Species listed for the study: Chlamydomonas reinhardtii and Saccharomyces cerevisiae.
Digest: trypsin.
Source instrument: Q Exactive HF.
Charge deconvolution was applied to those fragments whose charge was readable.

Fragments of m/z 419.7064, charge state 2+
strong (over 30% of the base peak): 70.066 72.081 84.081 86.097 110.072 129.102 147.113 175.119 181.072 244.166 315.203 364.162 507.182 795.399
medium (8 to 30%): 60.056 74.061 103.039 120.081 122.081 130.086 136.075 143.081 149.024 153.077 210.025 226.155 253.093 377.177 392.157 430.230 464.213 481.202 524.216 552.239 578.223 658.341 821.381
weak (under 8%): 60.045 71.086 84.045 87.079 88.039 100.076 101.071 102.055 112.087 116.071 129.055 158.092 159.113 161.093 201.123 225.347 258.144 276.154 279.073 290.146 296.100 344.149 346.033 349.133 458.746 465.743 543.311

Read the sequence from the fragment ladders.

Neutral precursor mass: 837.398 Da, from m/z 419.7064 at charge 2+.

y ladder from the C-terminus, baseline water + proton = 19.018:
y1 147.113: +128.095 = K
y2 244.166: +97.053 = P
y3 315.203: +71.037 = A
y4 430.230: +115.027 = D
y5 543.311: +113.081 = L/I
y6 658.341: +115.030 = D
Last y ion to whole peptide (MH+): 180.06 = H with the terminal +43.01

With a proton (1.007) as the starting point, the b ladder from the N-terminus reads:
b1 181.072: +180.065 = H with the terminal +43.01
b2 296.100: +115.028 = D

For the matched peptide, [Carbamyl]-HDIDAPK, the calculated mass is 837.398 Da. Caveat: nothing in these steps tells L from I.

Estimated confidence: fairly high, 90%
Interpreted peaks: 147.11: y1 +K | 244.17: y2 +P | 315.20: y3 +A | 430.23: y4 +D | 543.31: y5 +I | 658.34: y6 +D | 181.07: b1 +[Carbamyl]-H | 296.10: b2 +D | 129.10: y1-H2O | 130.09: y1-NH3 | 226.16: y2-H2O | 153.08: a1 | 70.07: Imm-P | 84.08: Imm-K-NH3 | 86.10: Imm-L/I | 88.04: Imm-D | 110.07: Imm-H